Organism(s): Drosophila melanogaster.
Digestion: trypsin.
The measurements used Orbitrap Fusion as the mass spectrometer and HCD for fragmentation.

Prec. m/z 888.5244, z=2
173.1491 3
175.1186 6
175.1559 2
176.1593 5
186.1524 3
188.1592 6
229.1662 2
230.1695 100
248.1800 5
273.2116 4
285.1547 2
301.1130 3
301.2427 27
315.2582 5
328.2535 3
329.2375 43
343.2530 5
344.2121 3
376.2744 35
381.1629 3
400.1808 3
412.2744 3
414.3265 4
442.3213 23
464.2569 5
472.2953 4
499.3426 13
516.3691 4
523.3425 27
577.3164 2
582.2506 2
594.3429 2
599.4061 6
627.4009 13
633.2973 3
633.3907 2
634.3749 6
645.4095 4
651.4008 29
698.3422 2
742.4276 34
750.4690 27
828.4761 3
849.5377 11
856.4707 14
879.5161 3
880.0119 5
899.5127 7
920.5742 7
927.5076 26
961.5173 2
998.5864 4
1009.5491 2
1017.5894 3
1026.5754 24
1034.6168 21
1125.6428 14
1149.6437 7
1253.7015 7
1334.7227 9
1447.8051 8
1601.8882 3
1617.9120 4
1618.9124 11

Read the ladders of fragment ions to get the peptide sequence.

A neutral mass of 1775.034 Da follows from the precursor at m/z 888.5244 with charge 2+.

y series, C-terminal residue first, counted from water plus a proton (19.018):
y1 376.2744: +357.2566 = K(+229.16)
y2 523.3425: +147.0681 = F
y3 651.4008: +128.0583 = Q
y4 750.4690: +99.0682 = V
y5 849.5377: +99.0687 = V
y6 920.5742: +71.0365 = A
y7 1034.6168: +114.0426 = N
y8 1149.6437: +115.0269 = D
y10 1334.7227: +185.0790 = a mass that would fit A + N, or G + Q
y11 1447.8051: +113.0824 = L/I
Step from the last y ion to MH+: 328.24 = V with the terminal +229.16

b-ion series, N-terminus onward, starting at 1.007 (a proton):
b1 329.2375: +328.2302 = V with the terminal +229.16
b2 442.3213: +113.0838 = L/I
b3 499.3426: +57.0213 = G
b4 627.4009: +128.0583 = Q
b5 742.4276: +115.0267 = D
b6 856.4707: +114.0431 = N
b7 927.5076: +71.0369 = A
b8 1026.5754: +99.0678 = V
b9 1125.6428: +99.0674 = V
b10 1253.7015: +128.0587 = Q
How far from the last b ion to MH+ minus water? 504.33 = a mass that would fit F + K(+229.16)

matched_peptide = [+229.1629]-VLGQDNAVVQFK[+229.1629]; calculated_mass = 1775.035 Da. These steps cannot tell L from I.

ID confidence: confident
Ions assigned: 230.1695 tag ion | 285.1547 int NAV | 301.1130 int GQD | 301.2427 a1 | 329.2375 b1 | 376.2744 y1 | 400.1808 int DNAV | 414.3265 a2 | 442.3213 b2 | 499.3426 b3 | 523.3425 y2 | 599.4061 a4 | 627.4009 b4 | 633.3907 y3-H2O | 634.3749 y3-NH3 | 651.4008 y3 | 742.4276 b5 | 750.4690 y4 | 828.4761 a6 | 849.5377 y5 | 856.4707 b6 | 879.5161 p-H2O(2+) | 880.0119 p-NH3(2+) | 899.5127 a7 | 920.5742 y6 | 927.5076 b7 | 998.5864 a8 | 1009.5491 b8-NH3 | 1017.5894 y7-NH3 | 1026.5754 b8 | 1034.6168 y7 | 1125.6428 b9 | 1149.6437 y8 | 1253.7015 b10 | 1334.7227 y10 | 1447.8051 y11